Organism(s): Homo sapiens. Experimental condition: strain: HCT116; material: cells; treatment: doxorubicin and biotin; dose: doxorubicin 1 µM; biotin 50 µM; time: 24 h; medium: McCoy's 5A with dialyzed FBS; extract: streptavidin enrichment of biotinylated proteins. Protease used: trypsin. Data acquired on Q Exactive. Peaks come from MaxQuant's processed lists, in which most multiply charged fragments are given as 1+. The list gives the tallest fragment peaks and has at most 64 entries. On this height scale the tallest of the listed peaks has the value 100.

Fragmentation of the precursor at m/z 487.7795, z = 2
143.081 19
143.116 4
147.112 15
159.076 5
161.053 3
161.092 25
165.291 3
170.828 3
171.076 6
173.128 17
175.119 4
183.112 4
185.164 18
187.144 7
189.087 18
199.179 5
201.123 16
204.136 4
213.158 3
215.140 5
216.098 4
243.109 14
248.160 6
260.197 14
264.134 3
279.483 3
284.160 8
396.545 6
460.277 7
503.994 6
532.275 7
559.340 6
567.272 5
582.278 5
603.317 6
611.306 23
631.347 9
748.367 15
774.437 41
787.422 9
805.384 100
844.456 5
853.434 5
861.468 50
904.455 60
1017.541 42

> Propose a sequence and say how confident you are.
ISSQVAELK
Confidence: confident, 99%

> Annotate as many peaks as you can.
y1 147.112, a2 173.128, b2-H2O 183.112, b2 201.123, y2 260.197, y4 460.277, y5 559.340, y7 774.437, y8 861.468